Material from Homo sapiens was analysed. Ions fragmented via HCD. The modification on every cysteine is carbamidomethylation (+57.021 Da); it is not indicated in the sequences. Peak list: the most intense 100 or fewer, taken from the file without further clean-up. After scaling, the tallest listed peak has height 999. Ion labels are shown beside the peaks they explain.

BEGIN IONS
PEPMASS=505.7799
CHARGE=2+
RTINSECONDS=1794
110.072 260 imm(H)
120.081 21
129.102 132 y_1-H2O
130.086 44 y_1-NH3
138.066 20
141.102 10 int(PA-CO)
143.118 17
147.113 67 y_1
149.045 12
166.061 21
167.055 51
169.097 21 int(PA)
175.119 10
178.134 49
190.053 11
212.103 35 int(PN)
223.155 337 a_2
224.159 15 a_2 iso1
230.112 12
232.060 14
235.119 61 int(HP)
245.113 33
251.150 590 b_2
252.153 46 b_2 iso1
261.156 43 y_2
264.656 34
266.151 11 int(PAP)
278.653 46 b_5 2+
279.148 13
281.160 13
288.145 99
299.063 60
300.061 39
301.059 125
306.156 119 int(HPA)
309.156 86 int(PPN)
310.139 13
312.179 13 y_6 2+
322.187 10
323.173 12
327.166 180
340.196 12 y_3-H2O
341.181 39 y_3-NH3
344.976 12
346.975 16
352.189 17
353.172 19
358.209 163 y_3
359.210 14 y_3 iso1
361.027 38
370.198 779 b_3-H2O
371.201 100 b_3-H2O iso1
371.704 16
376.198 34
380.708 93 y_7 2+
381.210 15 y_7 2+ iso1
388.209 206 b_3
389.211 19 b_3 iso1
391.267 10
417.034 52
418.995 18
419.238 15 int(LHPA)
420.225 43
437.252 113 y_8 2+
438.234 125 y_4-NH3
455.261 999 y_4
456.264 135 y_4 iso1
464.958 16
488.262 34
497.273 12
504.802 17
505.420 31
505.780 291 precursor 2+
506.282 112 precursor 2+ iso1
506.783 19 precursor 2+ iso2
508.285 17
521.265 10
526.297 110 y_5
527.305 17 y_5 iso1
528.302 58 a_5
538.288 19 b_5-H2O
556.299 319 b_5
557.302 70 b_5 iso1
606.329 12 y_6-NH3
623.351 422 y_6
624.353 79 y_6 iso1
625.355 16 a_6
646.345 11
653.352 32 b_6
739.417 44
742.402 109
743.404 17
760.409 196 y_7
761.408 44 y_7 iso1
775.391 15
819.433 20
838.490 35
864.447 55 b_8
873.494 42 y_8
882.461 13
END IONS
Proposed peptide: HLHPAPPNK (confidence 0.99)
Mods: none; Monoisotopic mass: 1009.5457 Da; Error: -0.5 ppm; Explained intensity: 81%; From protein: Vacuolar protein-sorting-associated protein 36 (VPS36, Q86VN1); Location: 85-93; Neutral mass: 1009.545 Da